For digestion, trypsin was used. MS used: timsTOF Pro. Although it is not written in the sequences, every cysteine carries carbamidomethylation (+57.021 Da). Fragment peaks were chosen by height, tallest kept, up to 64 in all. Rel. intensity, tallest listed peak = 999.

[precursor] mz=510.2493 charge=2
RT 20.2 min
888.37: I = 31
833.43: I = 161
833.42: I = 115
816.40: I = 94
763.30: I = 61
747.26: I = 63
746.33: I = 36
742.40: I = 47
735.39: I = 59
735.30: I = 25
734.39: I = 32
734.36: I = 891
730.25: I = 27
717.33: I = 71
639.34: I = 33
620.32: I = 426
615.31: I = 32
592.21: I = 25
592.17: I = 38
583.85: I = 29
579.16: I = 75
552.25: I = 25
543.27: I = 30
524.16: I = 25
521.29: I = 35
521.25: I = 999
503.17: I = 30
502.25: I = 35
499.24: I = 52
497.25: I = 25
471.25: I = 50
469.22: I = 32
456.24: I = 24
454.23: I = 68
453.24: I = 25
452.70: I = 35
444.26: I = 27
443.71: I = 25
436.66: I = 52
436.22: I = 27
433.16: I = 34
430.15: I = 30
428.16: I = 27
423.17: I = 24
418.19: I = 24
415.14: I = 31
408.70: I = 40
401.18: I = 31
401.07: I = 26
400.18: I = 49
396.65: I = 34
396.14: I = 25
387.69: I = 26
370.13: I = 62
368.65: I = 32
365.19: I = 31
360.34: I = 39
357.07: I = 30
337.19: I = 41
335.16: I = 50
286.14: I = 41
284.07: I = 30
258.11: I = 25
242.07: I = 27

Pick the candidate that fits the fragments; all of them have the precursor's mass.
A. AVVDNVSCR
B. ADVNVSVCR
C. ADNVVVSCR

Answer: B

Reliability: very high
Assigned peaks:
521.25,y4
734.36,y6
620.32,y5
833.43,y7
816.40,y7-NH3
717.33,y6-NH3
499.24,b5
335.16,y2
471.25,a5
400.18,b4
286.14,b3
408.70,y7-NH3++